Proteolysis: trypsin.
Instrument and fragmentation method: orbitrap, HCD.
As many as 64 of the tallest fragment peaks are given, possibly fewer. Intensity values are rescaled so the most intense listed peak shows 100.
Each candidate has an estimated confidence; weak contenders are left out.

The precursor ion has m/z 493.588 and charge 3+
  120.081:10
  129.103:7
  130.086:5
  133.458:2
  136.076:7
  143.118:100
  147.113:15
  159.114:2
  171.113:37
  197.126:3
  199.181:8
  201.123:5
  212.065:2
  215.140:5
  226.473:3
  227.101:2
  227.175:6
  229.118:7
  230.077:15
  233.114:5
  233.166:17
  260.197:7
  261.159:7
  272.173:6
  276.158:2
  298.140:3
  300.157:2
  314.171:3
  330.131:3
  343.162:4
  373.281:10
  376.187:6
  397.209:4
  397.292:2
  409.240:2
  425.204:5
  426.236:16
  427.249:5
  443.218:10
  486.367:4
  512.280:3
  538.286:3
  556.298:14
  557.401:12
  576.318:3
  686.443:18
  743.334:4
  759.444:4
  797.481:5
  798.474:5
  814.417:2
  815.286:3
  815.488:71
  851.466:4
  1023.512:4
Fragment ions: 147.113 (y1) | 276.158 (y2) | 512.280 (y4) | 851.466 (y7) | 426.236 (y7++) | 1023.512 (y9) | 230.077 (b2) | 343.162 (b3) | 129.103 (y1-H2O) | 130.086 (y1-NH3) | 212.065 (b2-H2O)
Match: DNLLGDPEIHVEK [probable, 90%]
PTMs: none
Calculated monoisotopic mass: 1477.7413 Da
Share of listed intensity explained: 15%
Bond coverage: 7 of 12
Residues the ladder does not order: D1-N2, G5-D6, P7-I9, H10-V11